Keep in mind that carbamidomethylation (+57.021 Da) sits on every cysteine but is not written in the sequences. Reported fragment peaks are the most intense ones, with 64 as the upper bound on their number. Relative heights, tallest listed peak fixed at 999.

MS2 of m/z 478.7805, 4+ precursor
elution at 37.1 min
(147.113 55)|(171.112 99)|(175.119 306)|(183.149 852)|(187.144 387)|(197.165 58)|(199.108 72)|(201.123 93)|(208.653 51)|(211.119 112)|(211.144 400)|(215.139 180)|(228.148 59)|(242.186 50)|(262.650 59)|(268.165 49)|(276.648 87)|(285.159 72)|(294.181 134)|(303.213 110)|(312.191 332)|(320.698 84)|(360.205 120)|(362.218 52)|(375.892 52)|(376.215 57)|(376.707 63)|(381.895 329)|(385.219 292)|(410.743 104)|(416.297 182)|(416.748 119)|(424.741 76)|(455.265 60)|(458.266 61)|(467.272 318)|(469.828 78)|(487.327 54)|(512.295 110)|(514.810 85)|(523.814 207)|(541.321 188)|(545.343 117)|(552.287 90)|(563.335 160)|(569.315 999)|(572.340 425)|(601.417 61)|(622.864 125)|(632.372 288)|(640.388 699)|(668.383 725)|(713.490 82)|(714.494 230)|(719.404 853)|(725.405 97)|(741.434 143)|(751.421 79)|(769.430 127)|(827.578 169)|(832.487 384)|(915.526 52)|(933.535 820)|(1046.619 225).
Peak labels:
y1 +R 175.119
y2 +K 303.213
y3 +L 416.297
y3++ 208.653
y4 +E 545.343
y5 +S 632.372
y6 +S 719.404
y6++ 360.205
y7 +L 832.487
y7++ 416.748
y8 +T 933.535
y8++ 467.272
y9 +L 1046.619
y9++ 523.814
y10++ +P 572.340
y10+++ 381.895
y11++ +T 622.864
b2 +AR 228.148
b5 +LNG 512.295
b6 +G 569.315
b6++ 285.159
b7 +V 668.383
b8 +T 769.430
b8++ 385.219
y8-H2O 915.526
y8-H2O++ 458.266
y9-H2O++ 514.810
y10-H2O++ 563.335
b2-NH3 211.119
b6-NH3 552.287
b6-NH3++ 276.648
b8-H2O 751.421
b8-H2O++ 376.215
b8-NH3++ 376.707
b9-H2O++ 424.741
a6 541.321
a7 640.388
a8 741.434
TP-CO internal 171.112
PL-CO internal 183.149
LT-CO internal 187.144
TP internal 199.108
VT internal 201.123
PL internal 211.144
LT internal 215.139
LK internal 242.186
TPL-H2O internal 294.181
TPL internal 312.191
Leading candidate: ARLNGGVTPLTLSSELKR (0.99)
Calculated mass: 1911.0902 Da; Mass error: +1.4 ppm; Matched intensity: 90%; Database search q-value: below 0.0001; Protein match: Soluble lytic murein transglycosylase SdpA (sdpA, A0A0H3C7P1); Protein positions: 663-680; Precursor neutral mass: 1911.093 Da; Residues whose order the peaks leave open: A1-R2, L3-G5

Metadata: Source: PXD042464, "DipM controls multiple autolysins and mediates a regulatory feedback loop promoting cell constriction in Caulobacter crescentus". Sample: Caulobacter vibrioides. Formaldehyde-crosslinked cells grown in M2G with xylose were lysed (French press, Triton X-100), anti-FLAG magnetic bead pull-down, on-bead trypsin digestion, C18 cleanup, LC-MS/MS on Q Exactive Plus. Experimental condition: strain: NA1000 derivative; material: cells; extract: anti-FLAG co-immunoprecipitation after formaldehyde crosslinking. For digestion, trypsin was used. Mass spectrometer: Q Exactive Plus. Fragmentation method: HCD.